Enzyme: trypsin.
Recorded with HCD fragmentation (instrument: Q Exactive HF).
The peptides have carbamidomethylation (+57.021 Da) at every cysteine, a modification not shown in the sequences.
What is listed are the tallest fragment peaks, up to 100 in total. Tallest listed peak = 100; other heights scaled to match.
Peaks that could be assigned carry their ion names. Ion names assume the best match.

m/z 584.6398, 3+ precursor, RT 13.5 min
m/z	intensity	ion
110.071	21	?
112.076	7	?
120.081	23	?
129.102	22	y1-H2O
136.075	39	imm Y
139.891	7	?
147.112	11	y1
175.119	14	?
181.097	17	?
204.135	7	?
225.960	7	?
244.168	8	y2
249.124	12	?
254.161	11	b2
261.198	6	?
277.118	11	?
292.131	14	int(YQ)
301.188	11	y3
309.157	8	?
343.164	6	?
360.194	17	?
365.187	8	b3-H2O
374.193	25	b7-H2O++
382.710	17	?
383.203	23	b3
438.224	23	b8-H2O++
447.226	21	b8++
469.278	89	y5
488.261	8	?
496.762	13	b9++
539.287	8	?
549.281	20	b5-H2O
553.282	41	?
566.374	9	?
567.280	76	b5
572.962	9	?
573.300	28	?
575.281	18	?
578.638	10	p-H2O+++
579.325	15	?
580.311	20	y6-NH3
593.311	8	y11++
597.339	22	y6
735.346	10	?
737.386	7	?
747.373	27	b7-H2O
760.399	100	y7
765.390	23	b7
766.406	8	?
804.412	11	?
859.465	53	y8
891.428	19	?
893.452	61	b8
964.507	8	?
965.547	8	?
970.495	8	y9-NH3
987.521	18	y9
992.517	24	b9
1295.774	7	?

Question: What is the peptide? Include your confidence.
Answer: RPEPSPTQVYQPAGPK (99%)